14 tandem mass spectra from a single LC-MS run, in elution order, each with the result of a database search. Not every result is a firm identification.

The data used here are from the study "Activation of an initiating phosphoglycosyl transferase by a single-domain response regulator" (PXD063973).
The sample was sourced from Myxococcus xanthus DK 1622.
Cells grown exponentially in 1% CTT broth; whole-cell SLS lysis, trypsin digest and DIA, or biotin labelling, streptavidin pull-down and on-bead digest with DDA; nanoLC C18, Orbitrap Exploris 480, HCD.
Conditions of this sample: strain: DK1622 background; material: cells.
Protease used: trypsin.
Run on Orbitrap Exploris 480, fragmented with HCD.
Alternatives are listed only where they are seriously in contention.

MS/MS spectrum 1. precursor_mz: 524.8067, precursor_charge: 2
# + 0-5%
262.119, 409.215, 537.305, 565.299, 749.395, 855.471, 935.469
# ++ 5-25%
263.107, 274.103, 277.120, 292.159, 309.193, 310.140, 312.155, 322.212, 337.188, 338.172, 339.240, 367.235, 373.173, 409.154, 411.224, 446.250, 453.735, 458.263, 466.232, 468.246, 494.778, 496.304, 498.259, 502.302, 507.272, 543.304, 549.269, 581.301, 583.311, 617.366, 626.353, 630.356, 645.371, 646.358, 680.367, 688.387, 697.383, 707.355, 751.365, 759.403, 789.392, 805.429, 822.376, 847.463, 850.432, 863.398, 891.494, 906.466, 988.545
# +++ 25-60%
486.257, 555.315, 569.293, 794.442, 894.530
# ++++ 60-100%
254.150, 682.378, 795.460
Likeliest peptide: GPVIIASYTK (99%)
Matched peaks: 795.460 y7, 682.378 y6, 254.150 b3, 569.293 y5, 894.530 y8, 339.240 a4, 411.224 y3, 367.235 b4, 498.259 y4

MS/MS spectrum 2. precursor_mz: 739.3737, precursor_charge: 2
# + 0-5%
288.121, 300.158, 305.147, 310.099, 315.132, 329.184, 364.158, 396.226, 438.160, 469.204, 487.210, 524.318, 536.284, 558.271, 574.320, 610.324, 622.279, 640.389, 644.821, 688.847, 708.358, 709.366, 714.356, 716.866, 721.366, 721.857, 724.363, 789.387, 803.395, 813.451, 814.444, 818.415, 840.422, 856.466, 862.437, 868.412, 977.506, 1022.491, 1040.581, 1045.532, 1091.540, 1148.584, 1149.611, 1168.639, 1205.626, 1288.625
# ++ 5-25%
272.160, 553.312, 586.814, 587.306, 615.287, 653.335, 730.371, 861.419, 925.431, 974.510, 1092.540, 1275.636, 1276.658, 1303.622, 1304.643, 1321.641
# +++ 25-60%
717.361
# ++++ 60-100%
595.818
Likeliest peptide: TADQAIFVGPPPSR plus a sodium ion in place of a proton (+21.982 Da), site not determined (90%)
Matched peaks: 730.371 parent-H2O(2+), 1303.622 b13, 653.335 y12(2+), 925.431 b9, 553.312 y5, 310.099 b3, 610.324 y6, 644.821 y12-NH3(2+), 622.279 b6, 1288.625 y12-NH3, 688.847 y13(2+), 868.412 b8, 1168.639 y11, 1040.581 y10, 438.160 b4, 536.284 y5-NH3, 856.466 y8, 840.422 a8, 1022.491 b10

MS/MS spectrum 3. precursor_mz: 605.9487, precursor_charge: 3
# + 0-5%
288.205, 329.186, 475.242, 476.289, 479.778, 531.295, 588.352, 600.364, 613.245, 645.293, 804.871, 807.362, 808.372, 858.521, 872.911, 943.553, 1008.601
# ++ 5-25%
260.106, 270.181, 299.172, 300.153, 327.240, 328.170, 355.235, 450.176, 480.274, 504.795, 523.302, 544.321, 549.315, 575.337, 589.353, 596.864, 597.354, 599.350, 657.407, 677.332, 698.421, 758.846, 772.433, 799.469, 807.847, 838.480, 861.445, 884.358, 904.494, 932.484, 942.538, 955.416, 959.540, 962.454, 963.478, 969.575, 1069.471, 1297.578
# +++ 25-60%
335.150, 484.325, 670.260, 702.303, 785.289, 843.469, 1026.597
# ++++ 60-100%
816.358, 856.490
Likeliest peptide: no peptide assigned

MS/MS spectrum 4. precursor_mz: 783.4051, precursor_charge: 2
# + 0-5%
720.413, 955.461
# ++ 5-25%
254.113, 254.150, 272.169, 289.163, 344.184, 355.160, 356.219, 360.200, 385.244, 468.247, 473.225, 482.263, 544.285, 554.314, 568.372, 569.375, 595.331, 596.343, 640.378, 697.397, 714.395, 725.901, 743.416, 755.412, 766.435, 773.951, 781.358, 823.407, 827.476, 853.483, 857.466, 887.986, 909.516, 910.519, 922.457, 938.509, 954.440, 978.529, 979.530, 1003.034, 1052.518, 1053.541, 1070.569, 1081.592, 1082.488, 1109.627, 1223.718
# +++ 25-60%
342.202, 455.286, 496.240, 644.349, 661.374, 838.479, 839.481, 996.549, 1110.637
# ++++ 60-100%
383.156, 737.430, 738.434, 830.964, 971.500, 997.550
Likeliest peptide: VN[Ammonia-loss]GELVNNVGNLANR (70%); else something unlisted (30%)
Matched peaks: 971.500 y9, 383.156 b4, 342.202 int. ELV, 496.240 b5, 644.349 y6, 1070.569 y10, 857.466 y8, 743.416 y7, 922.457 b9, 360.200 y3, 1053.541 y10-NH3, 254.113 b3, 355.160 a4, 289.163 y2, 468.247 a5

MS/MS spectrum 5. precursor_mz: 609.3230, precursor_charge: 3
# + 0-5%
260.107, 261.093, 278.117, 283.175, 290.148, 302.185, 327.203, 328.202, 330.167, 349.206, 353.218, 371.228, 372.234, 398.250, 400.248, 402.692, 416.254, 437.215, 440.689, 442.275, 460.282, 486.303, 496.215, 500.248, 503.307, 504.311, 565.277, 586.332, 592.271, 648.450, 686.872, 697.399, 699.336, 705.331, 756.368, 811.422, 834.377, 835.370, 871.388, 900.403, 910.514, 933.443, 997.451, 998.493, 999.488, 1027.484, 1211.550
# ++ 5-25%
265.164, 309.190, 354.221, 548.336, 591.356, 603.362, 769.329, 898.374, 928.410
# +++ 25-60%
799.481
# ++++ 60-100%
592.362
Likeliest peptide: ERLDAGGGN[Deamidated]GVPVPFALR (85%); else something unlisted (15%)
Matched peaks: 799.481 y7, 928.410 b10, 603.362 y5, 1027.484 b11, 353.218 int. GVPV, 302.185 y5(2+), 756.368 b8, 999.488 a11, 871.388 b9, 400.248 y7(2+), 586.332 y5-NH3, 699.336 b7

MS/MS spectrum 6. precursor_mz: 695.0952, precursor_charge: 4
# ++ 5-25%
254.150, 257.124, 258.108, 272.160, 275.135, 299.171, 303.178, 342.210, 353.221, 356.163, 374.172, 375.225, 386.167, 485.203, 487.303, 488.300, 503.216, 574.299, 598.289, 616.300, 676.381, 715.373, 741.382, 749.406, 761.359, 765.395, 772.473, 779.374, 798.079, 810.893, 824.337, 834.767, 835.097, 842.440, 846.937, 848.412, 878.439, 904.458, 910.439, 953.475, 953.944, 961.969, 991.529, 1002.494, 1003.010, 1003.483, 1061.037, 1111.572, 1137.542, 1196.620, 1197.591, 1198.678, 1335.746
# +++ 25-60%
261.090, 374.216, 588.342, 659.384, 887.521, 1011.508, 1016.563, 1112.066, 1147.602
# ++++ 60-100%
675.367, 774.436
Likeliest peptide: GEAQGITVVDDYGHHPTEVLATLAGAR (90%)
Matched peaks: 588.342 y6, 1011.508 y19(2+), 374.216 y4, 659.384 y7, 1112.066 y21(2+) M+1, 961.969 y18(2+), 1111.572 y21(2+), 1198.678 y12, 258.108 b3, 487.303 y5, 303.178 y3, 1061.037 y20(2+), 772.473 y8, 257.124 int. AQG, 798.079 y23(3+), 1196.620 y23(2+), 1003.483 b19(2+), 741.382 y21(3+), 846.937 y16(2+), 272.160 int. GIT, 904.458 y17(2+), 254.150 int. GIT-H2O, 1003.010 y19-NH3(2+), 1002.494 y19-H2O(2+), 1137.542 b22-NH3(2+), 299.171 int. QGI, 953.475 b10-NH3, 386.167 b4, 1335.746 y13, 953.944 b18(2+)

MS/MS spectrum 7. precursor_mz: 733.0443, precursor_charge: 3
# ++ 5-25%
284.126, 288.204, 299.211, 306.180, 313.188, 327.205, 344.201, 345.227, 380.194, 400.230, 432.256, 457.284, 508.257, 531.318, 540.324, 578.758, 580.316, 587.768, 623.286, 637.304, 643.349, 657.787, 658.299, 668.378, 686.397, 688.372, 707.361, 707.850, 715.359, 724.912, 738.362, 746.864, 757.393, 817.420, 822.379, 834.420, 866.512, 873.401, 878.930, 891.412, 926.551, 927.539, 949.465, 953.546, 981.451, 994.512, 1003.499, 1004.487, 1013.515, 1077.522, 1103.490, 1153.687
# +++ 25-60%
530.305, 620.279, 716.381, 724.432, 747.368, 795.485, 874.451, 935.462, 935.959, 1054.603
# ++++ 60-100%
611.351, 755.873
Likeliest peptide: LVMLTQPPANQEGTWGQIGR selected as M+1 (98%)
Matched peaks: 755.873 y14(2+), 530.305 y5, 874.451 y8, 716.381 y6, 747.368 y14-NH3(2+), 344.201 b3, 1003.499 y9, 746.864 y14-H2O(2+), 817.420 y7, 668.378 b6-H2O, 686.397 b6, 345.227 y3, 380.194 int. PPAN, 540.324 b5-H2O, 457.284 b4, 707.361 y13(2+)

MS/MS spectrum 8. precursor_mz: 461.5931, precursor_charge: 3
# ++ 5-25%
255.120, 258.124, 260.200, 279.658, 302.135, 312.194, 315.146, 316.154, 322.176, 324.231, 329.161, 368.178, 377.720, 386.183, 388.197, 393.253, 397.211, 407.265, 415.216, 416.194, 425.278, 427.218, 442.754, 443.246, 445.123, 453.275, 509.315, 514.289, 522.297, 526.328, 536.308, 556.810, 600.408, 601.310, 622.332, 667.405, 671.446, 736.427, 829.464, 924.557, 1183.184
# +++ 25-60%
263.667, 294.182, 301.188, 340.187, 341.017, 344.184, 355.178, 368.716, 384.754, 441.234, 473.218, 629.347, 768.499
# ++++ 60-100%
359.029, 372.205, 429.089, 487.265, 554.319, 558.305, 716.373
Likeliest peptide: TIEPIISAAWGKP (99%)
Matched peaks: 716.373 y7, 554.319 b5, 372.205 int. WGK, 487.265 y4, 558.305 y5, 441.234 b4, 301.188 y3, 344.184 b3, 629.347 y6, 340.187 int. IEP, 736.427 b7-H2O, 526.328 a5, 667.405 b6, 416.194 int. SAAW, 324.231 int. PII, 829.464 y8, 536.308 b5-H2O, 315.146 int. AWG, 279.658 y5(2+), 329.161 int. AAW, 453.275 int. IEPI, 386.183 int. AAWG, 322.176 int. IEP-H2O

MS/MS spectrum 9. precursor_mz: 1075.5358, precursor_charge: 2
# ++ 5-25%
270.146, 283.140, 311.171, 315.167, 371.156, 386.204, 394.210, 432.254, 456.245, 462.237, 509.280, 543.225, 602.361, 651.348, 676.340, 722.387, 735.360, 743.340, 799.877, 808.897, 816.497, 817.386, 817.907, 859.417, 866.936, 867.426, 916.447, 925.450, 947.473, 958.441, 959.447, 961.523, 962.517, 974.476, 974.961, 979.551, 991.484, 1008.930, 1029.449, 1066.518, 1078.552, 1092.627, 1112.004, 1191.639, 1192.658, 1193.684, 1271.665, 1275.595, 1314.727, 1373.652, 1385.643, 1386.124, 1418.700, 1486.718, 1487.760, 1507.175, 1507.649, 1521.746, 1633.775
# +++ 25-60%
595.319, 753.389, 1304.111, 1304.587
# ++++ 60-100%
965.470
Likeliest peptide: TNPNAMESIAKDTIFTNVAL (45%); else something unlisted (55%)
Matched peaks: 965.470 b18-H2O(2+), 974.476 b18(2+), 1486.718 b14, 817.386 b15(2+), 808.897 b15-NH3(2+), 462.237 int. FTNV, 543.225 int. PNAME, 315.167 int. AKD, 1029.449 b10, 1633.775 b15, 959.447 b9 M+1, 1192.658 y11, 859.417 b16-NH3(2+), 1066.518 parent-H2O(2+), 386.204 int. TNVA, 283.140 int. PNA, 1373.652 b13, 916.447 b17-NH3(2+), 735.360 b14-NH3(2+), 958.441 b9

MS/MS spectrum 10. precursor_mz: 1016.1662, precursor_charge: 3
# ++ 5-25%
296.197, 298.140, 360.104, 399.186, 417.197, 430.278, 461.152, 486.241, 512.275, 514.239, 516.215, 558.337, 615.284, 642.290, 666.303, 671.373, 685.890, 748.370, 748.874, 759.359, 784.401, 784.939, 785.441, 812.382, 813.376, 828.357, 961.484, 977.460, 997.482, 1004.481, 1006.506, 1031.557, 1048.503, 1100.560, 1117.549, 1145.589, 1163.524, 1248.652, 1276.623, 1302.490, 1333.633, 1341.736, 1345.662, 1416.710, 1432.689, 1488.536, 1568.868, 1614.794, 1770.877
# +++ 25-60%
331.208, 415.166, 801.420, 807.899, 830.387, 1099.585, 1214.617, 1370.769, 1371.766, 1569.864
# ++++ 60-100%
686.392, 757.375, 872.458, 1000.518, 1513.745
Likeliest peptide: DTVVLDNAFADLGVTPAMDVQADGAQVGVR selected as M+2 (80%); else DTVLLDN[Deamidated]AFADLGVSPAMDVQADGAQVGVR selected as M+1 (10%)
Matched peaks, assuming the first: 1513.745 y15, 1000.518 y10, 757.375 b7, 872.458 y9, 686.392 y7, 801.420 y8, 807.899 y16(2+), 1214.617 y12, 415.166 int. PAMD, 331.208 y3, 1099.585 y11, 1614.794 y16, 1345.662 y13, 298.140 b3-H2O, 430.278 y4, 558.337 y5, 642.290 int. PAMDVQ, 748.874 y15-H2O(2+) M+1, 1770.877 y18, 784.401 y8-NH3, 748.370 y15-H2O(2+)

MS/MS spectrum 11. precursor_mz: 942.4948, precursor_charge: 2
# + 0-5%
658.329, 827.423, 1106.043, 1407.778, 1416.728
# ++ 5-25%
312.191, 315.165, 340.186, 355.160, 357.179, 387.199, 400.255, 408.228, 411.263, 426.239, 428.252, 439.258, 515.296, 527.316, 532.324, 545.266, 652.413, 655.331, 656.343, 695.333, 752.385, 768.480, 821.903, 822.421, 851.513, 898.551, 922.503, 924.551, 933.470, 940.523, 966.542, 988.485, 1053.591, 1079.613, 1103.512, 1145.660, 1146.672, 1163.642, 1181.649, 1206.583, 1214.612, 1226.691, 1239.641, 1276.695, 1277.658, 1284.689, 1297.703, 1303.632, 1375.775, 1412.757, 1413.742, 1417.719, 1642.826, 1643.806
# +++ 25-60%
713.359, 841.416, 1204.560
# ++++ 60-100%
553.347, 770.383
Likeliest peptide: GVDSLDAFIDQAVPPAIR (90%)
Matched peaks: 553.347 y5, 966.542 y9, 1412.757 y13, 1079.613 y10, 1226.691 y11, 851.513 y8, 652.413 y6, 357.179 int. IDQ

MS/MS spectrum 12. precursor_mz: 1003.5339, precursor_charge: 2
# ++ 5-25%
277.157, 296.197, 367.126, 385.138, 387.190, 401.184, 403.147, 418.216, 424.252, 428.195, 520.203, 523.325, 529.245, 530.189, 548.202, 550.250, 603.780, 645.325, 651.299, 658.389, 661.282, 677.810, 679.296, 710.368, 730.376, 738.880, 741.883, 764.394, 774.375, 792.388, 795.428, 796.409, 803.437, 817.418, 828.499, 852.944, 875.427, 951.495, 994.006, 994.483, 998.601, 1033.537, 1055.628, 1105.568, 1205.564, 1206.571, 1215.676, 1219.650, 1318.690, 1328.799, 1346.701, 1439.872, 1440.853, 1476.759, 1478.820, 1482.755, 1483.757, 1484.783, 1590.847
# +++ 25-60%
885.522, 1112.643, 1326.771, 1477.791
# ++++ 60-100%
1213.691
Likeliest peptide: EDGTYLITGGLGGLGLELAR selected as M+1 (99%)
Matched peaks: 1213.691 y13, 1112.643 y12, 1326.771 y14, 885.522 y9, 548.202 b5-H2O, 661.282 b6-H2O, 1439.872 y15, 679.296 b6, 1055.628 y11, 385.138 b4-H2O, 792.388 b7, 774.375 b7-H2O, 658.389 y6, 828.499 y8, 998.601 y10, 875.427 b8-H2O, 651.299 a6, 403.147 b4, 277.157 int. YL

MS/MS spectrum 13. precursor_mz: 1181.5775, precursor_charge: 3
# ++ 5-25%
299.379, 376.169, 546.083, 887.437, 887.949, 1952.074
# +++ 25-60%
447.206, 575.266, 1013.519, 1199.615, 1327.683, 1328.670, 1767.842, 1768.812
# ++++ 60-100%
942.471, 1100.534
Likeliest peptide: MESASVLGEGSTFQMVLPMFAGAVSAPEMAQAAPK selected as M+2 (60%); else something unlisted (40%)
Matched peaks: 942.471 y9, 1100.534 y11, 1327.683 y14, 1013.519 y10, 1199.615 y12, 1767.842 b17, 575.266 int. PMFAGA, 447.206 int. PMFA, 376.169 int. PMF, 887.437 y18(2+)

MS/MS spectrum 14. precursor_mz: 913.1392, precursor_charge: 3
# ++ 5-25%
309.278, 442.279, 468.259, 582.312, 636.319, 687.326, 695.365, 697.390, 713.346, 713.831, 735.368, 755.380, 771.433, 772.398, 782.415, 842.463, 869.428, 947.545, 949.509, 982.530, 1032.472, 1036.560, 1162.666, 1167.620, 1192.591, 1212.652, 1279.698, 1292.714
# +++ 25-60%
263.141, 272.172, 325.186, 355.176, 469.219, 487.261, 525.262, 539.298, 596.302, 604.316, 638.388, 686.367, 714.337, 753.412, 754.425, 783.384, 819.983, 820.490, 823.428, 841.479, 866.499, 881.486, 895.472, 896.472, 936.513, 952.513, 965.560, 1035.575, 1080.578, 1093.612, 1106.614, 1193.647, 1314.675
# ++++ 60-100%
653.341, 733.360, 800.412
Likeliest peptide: MIVM[Oxidation]LEPDSPESVVSAVLQVASQYK selected as M+1 (75%); else M[Oxidation]IVMLEPDSPESVVSAVLQVASQYK selected as M+1 (10%)
The fragments leave the site open.
Matched peaks, assuming the first: 733.360 b6, 525.262 y4, 936.513 y8, 1193.647 y11, 896.472 y17(2+), 823.428 y7, 1035.575 y9, 1106.614 y10, 604.316 b5, 596.302 y5, 695.365 y6, 1032.472 b9, 1292.714 y12